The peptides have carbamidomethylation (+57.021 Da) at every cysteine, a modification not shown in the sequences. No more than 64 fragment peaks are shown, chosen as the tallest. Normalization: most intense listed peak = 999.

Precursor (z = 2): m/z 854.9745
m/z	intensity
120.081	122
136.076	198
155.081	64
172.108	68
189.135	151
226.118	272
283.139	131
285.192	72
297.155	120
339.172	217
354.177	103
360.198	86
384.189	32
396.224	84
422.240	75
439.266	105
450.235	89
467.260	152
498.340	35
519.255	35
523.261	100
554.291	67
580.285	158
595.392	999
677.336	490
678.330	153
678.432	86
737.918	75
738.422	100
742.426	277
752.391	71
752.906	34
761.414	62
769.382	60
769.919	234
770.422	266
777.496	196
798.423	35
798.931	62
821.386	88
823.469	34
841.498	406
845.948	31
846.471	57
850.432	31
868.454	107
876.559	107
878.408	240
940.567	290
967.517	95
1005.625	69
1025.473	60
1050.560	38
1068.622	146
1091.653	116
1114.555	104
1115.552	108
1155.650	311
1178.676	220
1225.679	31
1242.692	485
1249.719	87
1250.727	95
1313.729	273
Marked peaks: 189.135 = y_1 +R(+14.02), 498.340 = y_4 +PLV, 595.392 = y_5 +P, 742.426 = y_6 +M(+15.99), 841.498 = y_7 +V, 940.567 = y_8 +V, 1068.622 = y_9 +Q, 1155.650 = y_10 +S, 1242.692 = y_11 +S, 1313.729 = y_12 +A, 769.919 = y_14 2+ +PQ, 798.423 = y_15 2+ +G, 396.224 = b_4, 467.260 = b_5 +A, 554.291 = b_6 +S, 769.382 = b_8 +SQ, 868.454 = b_9 +V, 967.517 = b_10 +V, 1114.555 = b_11 +M(+15.99), 172.108 = y_1-NH3, 678.432 = y_6-CH4SO, 777.496 = y_7-CH4SO, 876.559 = y_8-CH4SO, 1091.653 = y_10-CH4SO, 1249.719 = y_12-CH4SO, 737.918 = y_14-CH4SO 2+, 761.414 = y_14-NH3 2+, 450.235 = b_5-NH3, 850.432 = b_9-H2O, 1050.560 = b_11-CH4SO, 439.266 = a_5, 846.471 = precursor-NH3 2+, 155.081 = internal-GP, 226.118 = internal-PQ, 283.139 = internal-GPQ, 297.155 = internal-PQA, 354.177 = internal-GPQA, 384.189 = internal-PQAS, 738.422 = y_14-CH4SO 2+ isotope, 770.422 = y_14 2+ isotope, 798.931 = y_15 2+ isotope, 1115.552 = b_11 isotope, 1250.727 = y_12-CH4SO isotope
What it could be: {"LGPQASSQVVM(+15.99)PPLVR(+14.02)": "secure, 99%"}
PTMs: oxidation on M11 and methylation on R16; Elemental formula: C75H129N21O22S; Monoisotopic mass: 1707.9342 Da; Mass error: +0.2 ppm; From protein: Transcriptional repressor p66-alpha (GATAD2A, Q86YP4); Protein's organism: Homo sapiens; Measured neutral mass: 1707.934 Da

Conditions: Species sampled: Homo sapiens. The proteins had been digested by trypsin. Precursor fragmentation: HCD.